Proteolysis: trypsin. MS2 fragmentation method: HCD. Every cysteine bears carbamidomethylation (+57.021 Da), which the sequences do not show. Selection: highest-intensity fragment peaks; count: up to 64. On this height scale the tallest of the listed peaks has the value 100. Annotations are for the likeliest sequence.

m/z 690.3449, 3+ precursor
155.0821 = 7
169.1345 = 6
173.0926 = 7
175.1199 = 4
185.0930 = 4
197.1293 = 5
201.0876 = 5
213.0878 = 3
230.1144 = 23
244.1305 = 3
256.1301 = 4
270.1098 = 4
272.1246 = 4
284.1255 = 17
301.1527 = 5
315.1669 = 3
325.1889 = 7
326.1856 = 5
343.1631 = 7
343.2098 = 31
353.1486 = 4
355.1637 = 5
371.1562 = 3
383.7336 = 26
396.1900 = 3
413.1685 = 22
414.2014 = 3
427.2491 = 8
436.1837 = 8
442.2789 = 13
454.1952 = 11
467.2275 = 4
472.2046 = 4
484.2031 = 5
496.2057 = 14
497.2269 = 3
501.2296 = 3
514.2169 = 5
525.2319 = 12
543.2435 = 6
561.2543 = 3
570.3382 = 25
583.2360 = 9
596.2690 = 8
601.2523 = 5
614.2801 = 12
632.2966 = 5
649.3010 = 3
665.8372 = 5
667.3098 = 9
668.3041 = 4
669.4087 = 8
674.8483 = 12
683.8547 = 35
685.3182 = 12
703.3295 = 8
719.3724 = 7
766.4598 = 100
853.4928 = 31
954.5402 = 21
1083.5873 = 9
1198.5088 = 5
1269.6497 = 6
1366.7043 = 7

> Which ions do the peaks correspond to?
175.12,y(1) +R
343.21,y(3) +PA
442.28,y(4) +V
570.34,y(5) +Q
669.41,y(6) +V
766.46,y(7) +P
383.73,y(7)²⁺
853.49,y(8) +S
427.25,y(8)²⁺
954.54,y(9) +T
1083.59,y(10) +E
1269.65,y(12) +GE
1366.70,y(13) +P
683.85,y(13)²⁺
719.37,y(14)²⁺ +A
201.09,b(2) +EA
561.25,b(6)
632.30,b(7) +A
703.33,b(8) +A
326.19,y(3)-NH3
674.85,y(13)-H2O²⁺
270.11,b(3)-H2O
371.16,b(4)-H2O
472.20,b(5)-H2O
543.24,b(6)-H2O
614.28,b(7)-H2O
685.32,b(8)-H2O
173.09,a(2)
155.08,internal PG
169.13,internal PV-CO
185.09,internal SP
197.13,internal PV
244.13,internal TAA
284.13,internal PGE
315.17,internal TAAA
325.19,internal PVQ
355.16,internal APGE
413.17,internal PGEE
514.22,internal PGEET
601.25,internal PGEETS

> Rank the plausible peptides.
EASTTAAAPGEETSPVQVPAR (high, 99%)

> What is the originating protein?
snRNA-activating protein complex subunit 4 (SNAPC4, Q5SXM2), residues 613 to 633.

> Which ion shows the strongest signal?
m/z 766.4598 corresponds to y(7), i.e. the last 7 residues (PVQVPAR), charge 1+.